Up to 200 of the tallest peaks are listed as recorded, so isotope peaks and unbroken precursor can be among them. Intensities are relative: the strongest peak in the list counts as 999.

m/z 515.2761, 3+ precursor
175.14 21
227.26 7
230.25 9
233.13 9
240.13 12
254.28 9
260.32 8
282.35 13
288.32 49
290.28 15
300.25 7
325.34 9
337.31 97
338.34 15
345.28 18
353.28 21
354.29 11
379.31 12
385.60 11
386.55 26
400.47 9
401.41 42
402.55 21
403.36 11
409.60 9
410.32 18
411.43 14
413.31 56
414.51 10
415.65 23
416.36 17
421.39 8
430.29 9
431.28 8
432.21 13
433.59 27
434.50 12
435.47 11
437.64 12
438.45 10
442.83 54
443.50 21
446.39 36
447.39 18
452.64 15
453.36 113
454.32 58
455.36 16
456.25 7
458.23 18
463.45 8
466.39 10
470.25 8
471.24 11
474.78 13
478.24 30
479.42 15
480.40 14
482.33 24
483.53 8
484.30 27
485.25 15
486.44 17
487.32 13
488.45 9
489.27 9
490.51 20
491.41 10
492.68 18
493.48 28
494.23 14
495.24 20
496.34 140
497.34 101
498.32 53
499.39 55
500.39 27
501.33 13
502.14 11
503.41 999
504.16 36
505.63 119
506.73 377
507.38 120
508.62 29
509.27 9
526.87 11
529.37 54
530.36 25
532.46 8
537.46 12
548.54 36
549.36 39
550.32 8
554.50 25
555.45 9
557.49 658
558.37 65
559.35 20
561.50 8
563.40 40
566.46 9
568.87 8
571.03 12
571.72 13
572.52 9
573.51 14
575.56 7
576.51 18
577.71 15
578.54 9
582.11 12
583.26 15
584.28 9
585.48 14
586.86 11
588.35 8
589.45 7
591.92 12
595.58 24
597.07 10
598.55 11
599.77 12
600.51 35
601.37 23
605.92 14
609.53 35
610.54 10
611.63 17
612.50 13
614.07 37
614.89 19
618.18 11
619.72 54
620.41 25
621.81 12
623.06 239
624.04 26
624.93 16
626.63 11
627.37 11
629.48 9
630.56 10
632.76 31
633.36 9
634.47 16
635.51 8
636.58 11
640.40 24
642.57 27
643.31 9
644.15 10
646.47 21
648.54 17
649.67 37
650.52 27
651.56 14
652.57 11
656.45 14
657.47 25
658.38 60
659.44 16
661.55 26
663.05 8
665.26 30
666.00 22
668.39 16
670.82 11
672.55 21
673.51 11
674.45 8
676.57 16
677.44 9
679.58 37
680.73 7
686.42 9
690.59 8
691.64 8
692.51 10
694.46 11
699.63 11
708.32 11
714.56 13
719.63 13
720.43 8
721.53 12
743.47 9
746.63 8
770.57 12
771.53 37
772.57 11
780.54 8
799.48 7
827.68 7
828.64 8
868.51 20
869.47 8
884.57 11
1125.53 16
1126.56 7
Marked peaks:
175.14 y1 +R
288.32 y2 +I
401.41 y3 +I
529.37 y4 +Q
658.38 y5 +E
442.83 y7^2 +PE
506.73 y8^2 +K
557.49 y9^2 +T
623.06 y10^2 +M
679.58 y11^2 +L
453.36 y11^3
640.40 y5-18
413.31 b4-18
530.36 y4 isotope
659.44 y5 isotope
Likeliest peptide: EGLMTKPEEQIIR
P(correct): 99%
Calculated mass: 1542.8076 Da | Intensity explained: 29% | Cleavages seen: 10 of 12 | Measured neutral mass: 1542.806 Da

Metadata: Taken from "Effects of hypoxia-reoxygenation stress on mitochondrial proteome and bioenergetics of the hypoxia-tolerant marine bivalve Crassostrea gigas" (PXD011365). The sample was sourced from Magallana gigas. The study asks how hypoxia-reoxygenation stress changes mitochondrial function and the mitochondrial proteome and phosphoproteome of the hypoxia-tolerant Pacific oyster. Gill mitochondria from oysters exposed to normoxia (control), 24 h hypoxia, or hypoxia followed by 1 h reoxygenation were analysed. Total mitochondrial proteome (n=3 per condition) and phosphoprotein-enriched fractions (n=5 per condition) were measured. Recorded for this sample: material: gill mitochondria; extract: phosphoprotein-enriched mitochondrial proteins. Proteins were subjected to digestion with trypsin. Low-resolution MS/MS; allow 0.5 m/z on fragment masses.